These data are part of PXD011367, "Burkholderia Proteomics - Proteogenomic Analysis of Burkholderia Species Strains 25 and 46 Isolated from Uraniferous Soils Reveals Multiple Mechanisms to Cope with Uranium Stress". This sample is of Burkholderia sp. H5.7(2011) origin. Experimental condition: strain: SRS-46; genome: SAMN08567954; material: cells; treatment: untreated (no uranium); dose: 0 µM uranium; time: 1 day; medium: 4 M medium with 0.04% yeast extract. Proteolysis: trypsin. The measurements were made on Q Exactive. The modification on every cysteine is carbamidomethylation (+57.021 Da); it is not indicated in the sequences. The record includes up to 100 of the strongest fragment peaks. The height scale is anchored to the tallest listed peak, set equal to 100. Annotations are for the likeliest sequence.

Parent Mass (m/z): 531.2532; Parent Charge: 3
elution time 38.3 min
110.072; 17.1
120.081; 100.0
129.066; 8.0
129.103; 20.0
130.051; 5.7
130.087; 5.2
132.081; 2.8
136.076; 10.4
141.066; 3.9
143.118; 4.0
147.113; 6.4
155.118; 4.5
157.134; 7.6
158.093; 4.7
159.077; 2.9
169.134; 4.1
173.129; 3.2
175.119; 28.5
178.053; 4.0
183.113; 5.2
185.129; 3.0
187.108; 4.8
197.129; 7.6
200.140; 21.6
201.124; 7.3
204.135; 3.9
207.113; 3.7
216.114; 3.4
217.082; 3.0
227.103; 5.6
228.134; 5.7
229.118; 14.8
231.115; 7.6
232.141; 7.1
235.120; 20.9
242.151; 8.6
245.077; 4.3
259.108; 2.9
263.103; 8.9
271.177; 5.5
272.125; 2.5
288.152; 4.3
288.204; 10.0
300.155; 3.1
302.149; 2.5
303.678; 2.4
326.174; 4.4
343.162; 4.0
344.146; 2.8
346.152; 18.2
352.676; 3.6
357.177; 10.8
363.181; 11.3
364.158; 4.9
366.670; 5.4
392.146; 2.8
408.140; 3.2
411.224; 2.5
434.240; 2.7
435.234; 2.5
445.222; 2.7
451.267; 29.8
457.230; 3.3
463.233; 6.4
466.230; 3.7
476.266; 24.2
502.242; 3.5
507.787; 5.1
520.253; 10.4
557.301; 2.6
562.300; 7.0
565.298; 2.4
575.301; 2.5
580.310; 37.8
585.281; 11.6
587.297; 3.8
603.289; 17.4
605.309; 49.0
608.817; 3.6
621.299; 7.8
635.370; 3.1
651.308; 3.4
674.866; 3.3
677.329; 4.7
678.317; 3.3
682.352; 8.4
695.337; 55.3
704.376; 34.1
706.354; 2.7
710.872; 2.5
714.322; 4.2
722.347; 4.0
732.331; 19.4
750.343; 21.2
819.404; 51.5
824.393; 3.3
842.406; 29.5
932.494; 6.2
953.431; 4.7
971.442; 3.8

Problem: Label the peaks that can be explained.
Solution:
120.081: immonium F
695.337: y5
580.310: y4
451.267: y3
842.406: y6
175.119: y1
750.343: b7
235.120: b2
732.331: b7-H2O
346.152: b3-H2O
603.289: b6-H2O
110.072: immonium H
229.118: int(EV)
520.253: b5
136.076: immonium Y
288.204: y2
263.103: int(FD)
621.299: b6
201.124: int(EV-CO)
562.300: y4-H2O
463.233: b4
227.103: int(PE)
271.177: y2-NH3
366.670: b7-H2O++
677.329: y5-H2O
953.431: y7-H2O
158.093: y1-NH3
326.174: int(PEV)
245.077: int(DE)
722.347: a7
141.066: int(GT-H2O)
971.442: y7
502.242: b5-H2O
824.393: y6-H2O
678.317: y5-NH3
408.140: int(DEY)
217.082: int(DE-CO)
159.077: int(GT)
392.146: int(EFD)
434.240: y3-NH3
445.222: b4-H2O
302.149: b6-H2O++
435.234: a4

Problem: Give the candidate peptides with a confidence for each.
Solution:
1) HPEVGTEFDEYLR (0.99)